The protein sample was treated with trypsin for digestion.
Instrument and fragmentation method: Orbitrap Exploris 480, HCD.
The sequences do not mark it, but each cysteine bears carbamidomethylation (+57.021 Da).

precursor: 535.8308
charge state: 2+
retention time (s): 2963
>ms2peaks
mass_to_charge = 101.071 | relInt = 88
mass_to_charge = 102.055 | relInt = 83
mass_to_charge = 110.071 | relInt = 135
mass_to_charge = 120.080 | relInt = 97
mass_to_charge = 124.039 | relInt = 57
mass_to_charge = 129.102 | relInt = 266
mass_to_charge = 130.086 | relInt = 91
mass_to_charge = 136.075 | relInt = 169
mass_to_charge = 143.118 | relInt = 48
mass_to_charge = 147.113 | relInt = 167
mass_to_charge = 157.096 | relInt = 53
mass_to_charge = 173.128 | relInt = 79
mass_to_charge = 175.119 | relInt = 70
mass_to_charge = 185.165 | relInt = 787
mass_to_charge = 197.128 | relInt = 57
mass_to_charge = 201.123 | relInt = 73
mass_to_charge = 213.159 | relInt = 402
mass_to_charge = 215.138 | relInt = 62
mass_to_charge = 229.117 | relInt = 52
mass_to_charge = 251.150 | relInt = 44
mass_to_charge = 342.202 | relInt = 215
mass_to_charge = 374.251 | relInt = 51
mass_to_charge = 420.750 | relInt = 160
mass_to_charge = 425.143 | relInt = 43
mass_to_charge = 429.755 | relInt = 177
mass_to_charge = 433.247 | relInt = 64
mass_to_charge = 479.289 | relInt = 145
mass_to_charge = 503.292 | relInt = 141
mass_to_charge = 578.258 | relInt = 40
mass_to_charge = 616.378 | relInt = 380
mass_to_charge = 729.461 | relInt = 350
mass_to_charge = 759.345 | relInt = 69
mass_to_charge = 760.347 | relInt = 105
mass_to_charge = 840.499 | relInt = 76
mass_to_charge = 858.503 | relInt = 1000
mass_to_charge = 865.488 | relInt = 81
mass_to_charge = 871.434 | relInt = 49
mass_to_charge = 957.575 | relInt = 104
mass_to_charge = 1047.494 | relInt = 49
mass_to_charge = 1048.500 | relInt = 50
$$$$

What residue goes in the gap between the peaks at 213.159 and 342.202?
The residue mass of glutamate (E) is 129.043, which matches the gap of 129.043.

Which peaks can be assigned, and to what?
y1 +K = 147.113; y3 +RA = 374.251; y4 +E = 503.292; y5 +I = 616.378; y6 +I = 729.461; y7 +E = 858.503; y7²⁺ = 429.755; y8 +V = 957.575; y8²⁺ = 479.289; b2 +LV = 213.159; b3 +E = 342.202; y1-H2O = 129.102; y1-NH3 = 130.086; y2-NH3 = 201.123; y7-H2O = 840.499; y7-H2O²⁺ = 420.750; a2 = 185.165; internal-VE = 229.117; imm E = 102.055

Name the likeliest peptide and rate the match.
LVEIIERAK
Estimated confidence: 99%
Not ruled out: none